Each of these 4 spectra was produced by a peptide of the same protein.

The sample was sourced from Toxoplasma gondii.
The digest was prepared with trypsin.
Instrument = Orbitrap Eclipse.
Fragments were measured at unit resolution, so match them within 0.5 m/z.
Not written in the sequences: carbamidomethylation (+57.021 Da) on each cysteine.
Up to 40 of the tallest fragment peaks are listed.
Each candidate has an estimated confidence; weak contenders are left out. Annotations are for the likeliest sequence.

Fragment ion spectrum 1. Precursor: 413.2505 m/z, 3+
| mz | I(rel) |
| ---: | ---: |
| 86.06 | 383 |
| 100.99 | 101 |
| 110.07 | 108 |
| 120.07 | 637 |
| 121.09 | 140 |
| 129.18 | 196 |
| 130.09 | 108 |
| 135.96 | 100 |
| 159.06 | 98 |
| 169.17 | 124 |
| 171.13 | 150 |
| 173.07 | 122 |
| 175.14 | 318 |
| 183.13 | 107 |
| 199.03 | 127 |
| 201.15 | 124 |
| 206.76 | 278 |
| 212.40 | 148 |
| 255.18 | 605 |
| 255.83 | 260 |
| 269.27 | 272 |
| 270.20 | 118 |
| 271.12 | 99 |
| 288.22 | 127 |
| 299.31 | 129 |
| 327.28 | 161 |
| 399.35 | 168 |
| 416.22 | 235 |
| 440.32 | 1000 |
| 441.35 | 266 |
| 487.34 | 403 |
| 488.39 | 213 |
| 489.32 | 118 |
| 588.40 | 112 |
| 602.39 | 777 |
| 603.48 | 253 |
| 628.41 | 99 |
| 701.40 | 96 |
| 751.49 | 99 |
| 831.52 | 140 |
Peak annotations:
  175.14 y_1
  288.22 y_2
  416.22 y_3
  487.34 y_4
  602.39 y_5
  701.40 y_6
  327.28 b_3
  440.32 b_4
  269.27 b_5(2+)
  751.49 b_7
  299.31 a_3
  86.06 Imm-L/I
  441.35 b_4 iso1
  603.48 y_5 iso1
Top candidate: LRGLPVDAQLR
How sure: almost certain, 99%

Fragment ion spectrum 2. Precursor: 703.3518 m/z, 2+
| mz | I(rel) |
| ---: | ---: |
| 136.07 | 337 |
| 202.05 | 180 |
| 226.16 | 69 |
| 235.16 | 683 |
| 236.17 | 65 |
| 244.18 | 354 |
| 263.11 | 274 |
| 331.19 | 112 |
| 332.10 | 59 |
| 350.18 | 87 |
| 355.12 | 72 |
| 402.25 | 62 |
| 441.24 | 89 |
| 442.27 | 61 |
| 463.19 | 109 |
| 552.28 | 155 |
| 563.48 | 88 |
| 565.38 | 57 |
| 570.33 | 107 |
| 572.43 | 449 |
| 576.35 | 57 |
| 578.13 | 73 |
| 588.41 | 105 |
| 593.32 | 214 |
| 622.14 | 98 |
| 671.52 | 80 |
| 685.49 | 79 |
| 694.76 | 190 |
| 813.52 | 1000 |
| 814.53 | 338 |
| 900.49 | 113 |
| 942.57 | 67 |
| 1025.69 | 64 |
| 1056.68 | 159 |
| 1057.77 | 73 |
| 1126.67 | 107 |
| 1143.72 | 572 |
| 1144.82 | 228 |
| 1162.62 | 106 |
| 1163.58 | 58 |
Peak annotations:
  244.18 y_2
  588.41 y_5
  813.52 y_8
  942.57 y_9
  1056.68 y_10
  1143.72 y_11
  572.43 y_11(2+)
  622.14 y_12(2+)
  263.11 b_2
  350.18 b_3
  593.32 b_5
  1162.62 b_11
  226.16 y_2-H2O
  355.12 y_3-H2O
  570.33 y_5-H2O
  1126.67 y_11-NH3
  563.48 y_11-H2O(2+)
  576.35 b_5-NH3
  235.16 a_2
  565.38 a_5
  814.53 y_8 iso1
  1057.77 y_10 iso1
  1144.82 y_11 iso1
  1163.58 b_11 iso1
Top candidate: YVSNEPGASKEPK
How sure: almost certain, 99%

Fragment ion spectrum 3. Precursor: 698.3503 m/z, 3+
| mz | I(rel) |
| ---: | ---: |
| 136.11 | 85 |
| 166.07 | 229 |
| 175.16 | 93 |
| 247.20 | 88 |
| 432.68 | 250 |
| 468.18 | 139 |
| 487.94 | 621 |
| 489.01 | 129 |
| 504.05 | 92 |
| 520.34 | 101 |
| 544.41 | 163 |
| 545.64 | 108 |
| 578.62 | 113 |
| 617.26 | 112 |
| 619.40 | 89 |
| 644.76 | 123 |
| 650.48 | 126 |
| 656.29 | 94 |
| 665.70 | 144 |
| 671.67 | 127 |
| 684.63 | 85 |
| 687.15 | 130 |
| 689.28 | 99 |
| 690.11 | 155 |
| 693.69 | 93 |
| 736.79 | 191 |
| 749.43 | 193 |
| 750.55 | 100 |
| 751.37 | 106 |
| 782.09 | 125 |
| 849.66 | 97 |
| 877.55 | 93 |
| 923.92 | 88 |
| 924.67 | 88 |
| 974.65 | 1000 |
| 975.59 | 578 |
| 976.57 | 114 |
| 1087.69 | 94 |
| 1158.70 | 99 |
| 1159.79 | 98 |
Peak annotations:
  175.16 y_1
  749.43 y_6
  877.55 y_7
  974.65 y_8
  487.94 y_8(2+)
  1087.69 y_9
  544.41 y_9(2+)
  1158.70 y_10
  736.79 y_13(2+)
  578.62 y_15(3+)
  923.92 y_16(2+)
  665.70 y_17(3+)
  247.20 b_2
  751.37 b_6
  504.05 b_9(2+)
  750.55 y_6 iso1
  975.59 y_8 iso1
Top candidate: VM(ox)NNFELAALPQTSEKER
How sure: almost certain, 99%

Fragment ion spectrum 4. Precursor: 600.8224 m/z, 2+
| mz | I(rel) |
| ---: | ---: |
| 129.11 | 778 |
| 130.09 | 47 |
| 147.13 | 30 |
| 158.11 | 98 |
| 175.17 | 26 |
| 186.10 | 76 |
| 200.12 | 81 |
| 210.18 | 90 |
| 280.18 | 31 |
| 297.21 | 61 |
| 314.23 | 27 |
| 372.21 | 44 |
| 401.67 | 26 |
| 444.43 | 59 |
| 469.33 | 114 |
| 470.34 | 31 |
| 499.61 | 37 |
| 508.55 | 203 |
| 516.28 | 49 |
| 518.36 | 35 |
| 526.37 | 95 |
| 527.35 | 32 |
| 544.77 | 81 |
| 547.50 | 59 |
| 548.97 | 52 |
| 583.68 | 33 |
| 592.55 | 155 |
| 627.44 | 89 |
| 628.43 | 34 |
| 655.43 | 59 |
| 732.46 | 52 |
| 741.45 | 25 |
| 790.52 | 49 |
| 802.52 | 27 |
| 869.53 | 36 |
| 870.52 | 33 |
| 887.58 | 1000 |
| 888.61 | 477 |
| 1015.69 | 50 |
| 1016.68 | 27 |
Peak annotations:
  147.13 y_1
  372.21 y_3
  469.33 y_4
  526.37 y_5
  627.44 y_6
  790.52 y_7
  887.58 y_8
  444.43 y_8(2+)
  1015.69 y_9
  508.55 y_9(2+)
  186.10 b_2
  314.23 b_3
  732.46 b_7
  129.11 y_1-H2O
  869.53 y_8-H2O
  297.21 b_3-NH3
  158.11 a_2
  470.34 y_4 iso1
  527.35 y_5 iso1
  628.43 y_6 iso1
  888.61 y_8 iso1
  1016.68 y_9 iso1
Top candidate: NAKPYTGPPQK
How sure: almost certain, 99%

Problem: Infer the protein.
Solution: NADH:ubiquinone reductase (non-electrogenic) (TGME49_288830, S8EWS1).

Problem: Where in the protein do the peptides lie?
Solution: NAKPYTGPPQK (143-153), VMNNFELAALPQTSEKER (291-308), YVSNEPGASKEPK (400-412), LRGLPVDAQLR (448-458).

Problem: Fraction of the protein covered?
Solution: Residues covered: 53; residues in the protein: 657; coverage: 8%.